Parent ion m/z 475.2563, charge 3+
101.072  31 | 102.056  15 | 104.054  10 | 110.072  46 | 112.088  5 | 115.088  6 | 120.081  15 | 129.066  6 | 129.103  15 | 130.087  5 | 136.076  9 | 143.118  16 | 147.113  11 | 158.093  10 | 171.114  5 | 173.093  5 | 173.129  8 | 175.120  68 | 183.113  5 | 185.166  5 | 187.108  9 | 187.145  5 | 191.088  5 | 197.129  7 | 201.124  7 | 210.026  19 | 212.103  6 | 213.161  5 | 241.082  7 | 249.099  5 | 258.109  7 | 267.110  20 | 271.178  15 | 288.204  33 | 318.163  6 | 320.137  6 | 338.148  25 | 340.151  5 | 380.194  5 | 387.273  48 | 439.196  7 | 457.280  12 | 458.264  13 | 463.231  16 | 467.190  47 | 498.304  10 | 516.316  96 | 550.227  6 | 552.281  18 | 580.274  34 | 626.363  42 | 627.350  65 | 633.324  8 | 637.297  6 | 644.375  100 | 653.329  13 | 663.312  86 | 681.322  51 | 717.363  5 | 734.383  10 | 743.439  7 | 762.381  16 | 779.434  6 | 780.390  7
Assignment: AEHELTVQEVLR
Match confidence: 0.99
Mods: none
Elemental formula: C61H102N18O21
Monoisotopic mass: 1422.7467 Da
Mass error: +0.3 ppm
Protein: Phosphoenolpyruvate carboxylase (ppc, A0ABY3Z4W4)
Location: 841-852
Precursor neutral mass: 1422.747 Da
Peaks accounted for:
imm. Q	101.072
imm. E	102.056
imm. H	110.072
imm. R-NH3	112.088
y1-NH3	158.093
a2	173.093
int(TV-CO)	173.129
y1	175.120
int(TV-H2O)	183.113
int(VL-CO)	185.166
int(TV)	201.124
int(VL)	213.161
int(EH-H2O)	249.099
int(QE)	258.109
int(EH)	267.110
y2-NH3	271.178
y2	288.204
b3-H2O	320.137
b3	338.148
int(HEL)	380.194
y3	387.273
a4	439.196
b4	467.190
y4-H2O	498.304
y4	516.316
a5	552.281
b5	580.274
y5-H2O	626.363
y5-NH3	627.350
y5	644.375
a6	653.329
b6-H2O	663.312
b6	681.322
y6	743.439
b7-H2O	762.381
b7	780.390

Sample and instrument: Organism of origin: Streptomyces rimosus subsp. rimosus. Sample details: material: cells. The digest was prepared with trypsin. For these measurements the instrument was Q Exactive HF. Where isotope peaks gave a fragment's charge, it was converted to its singly charged m/z.